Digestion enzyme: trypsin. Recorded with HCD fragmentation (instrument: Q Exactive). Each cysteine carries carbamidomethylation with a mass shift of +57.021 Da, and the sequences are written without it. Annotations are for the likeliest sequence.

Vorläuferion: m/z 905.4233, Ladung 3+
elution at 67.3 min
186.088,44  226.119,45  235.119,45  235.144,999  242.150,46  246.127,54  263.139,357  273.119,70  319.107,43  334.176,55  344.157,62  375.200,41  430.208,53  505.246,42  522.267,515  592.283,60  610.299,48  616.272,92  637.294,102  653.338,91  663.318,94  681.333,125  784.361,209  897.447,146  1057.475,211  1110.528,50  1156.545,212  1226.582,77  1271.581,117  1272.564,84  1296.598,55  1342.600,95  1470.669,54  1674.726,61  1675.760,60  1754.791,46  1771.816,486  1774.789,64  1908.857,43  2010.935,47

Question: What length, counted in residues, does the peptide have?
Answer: The peptide has 24 residues.

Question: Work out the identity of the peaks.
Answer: y3 at 375.200 | y4 at 522.267 | y5 at 637.294 | y6 at 784.361 | y7 at 897.447 | y8 at 1057.475 | y9 at 1156.545 | y10 at 1271.581 | y11 at 1342.600 | y12 at 1470.669 | y15 at 1771.816 | y16 at 1908.857 | y22^2 at 1226.582 | b2 at 263.139 | b3 at 334.176 | y4-NH3 at 505.246 | y15-NH3 at 1754.791 | a2 at 235.144 | int. GQ at 186.088 | int. HP at 235.119 | int. SGQ at 273.119 | int. ASGQ at 344.157 | int. PGFQ at 430.208 | int. PGFQAD at 616.272

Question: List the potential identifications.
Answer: YVASGQVTHPGFQADVCIFDFAER - good, 90%

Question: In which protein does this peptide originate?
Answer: Cilia- and flagella-associated protein 52 (LMXM_28_1110, E9AZS9), residues 75 to 98.

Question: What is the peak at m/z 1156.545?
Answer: m/z 1156.545 is identified as y9, representing the last 9 residues (VCIFDFAER), charge 1+.